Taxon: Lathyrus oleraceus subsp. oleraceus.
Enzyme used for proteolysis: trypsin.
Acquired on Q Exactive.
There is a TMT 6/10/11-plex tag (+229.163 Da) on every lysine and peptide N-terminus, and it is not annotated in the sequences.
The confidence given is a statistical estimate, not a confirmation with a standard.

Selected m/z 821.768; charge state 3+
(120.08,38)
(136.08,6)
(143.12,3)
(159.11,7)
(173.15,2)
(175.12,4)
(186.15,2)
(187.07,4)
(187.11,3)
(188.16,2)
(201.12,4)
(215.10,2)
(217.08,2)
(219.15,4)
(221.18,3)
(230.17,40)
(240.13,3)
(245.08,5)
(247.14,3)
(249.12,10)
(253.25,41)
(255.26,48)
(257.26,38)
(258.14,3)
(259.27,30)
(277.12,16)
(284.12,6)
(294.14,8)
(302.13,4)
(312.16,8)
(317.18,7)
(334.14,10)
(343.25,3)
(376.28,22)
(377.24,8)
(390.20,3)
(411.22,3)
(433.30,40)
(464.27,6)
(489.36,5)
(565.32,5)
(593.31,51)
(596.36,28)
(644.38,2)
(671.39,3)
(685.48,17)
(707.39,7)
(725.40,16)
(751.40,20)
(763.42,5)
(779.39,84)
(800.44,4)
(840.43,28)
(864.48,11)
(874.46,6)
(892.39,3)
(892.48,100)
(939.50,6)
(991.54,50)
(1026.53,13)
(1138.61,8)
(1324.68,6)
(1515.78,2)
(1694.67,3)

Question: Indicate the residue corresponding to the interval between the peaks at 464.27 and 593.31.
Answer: A residue mass of 129.04, that of glutamate (E), matches the observed gap of 129.04.

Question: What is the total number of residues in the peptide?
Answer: Residue count: 17.

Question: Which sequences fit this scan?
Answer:
1) FSEWLVFEGISVDEYGK 99%

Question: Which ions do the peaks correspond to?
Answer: y1 +K (376.28), y2 +G (433.30), y3 +Y (596.36), y4 +E (725.40), y5 +D (840.43), y6 +V (939.50), y7 +S (1026.53), b1 +F (377.24), b2 +S (464.27), b3 +E (593.31), b4 +W (779.39), b5 +L (892.48), b6 +V (991.54), b7 +F (1138.61), b9 +EG (1324.68), y4-H2O (707.39), b5-H2O (874.46), a3 (565.32), a4 (751.40), a5 (864.48), int(SV-CO) (159.11), int(EG) (187.07), int(SV) (187.11), int(IS) (201.12), int(VD) (215.10), int(SE) (217.08), int(VF-CO) (219.15), int(GIS-H2O) (240.13), int(DE) (245.08), int(VF) (247.14), int(FE-CO) (249.12), int(GIS) (258.14), int(FE) (277.12), int(SVD-H2O) (284.12), int(SVD) (302.13), int(FEG) (334.14), imm(F) (120.08), imm(Y) (136.08), tag ion (230.17)

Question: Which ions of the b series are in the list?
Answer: b1, b2, b3, b4, b5, b6, b7 and b9.

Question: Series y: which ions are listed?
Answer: y1, y2, y3, y4, y5, y6 and y7.

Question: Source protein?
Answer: Formamidase (KIW84_042526, A0A9D4XB55, Pisum sativum), residues 330 to 346.

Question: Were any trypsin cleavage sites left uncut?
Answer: There are none.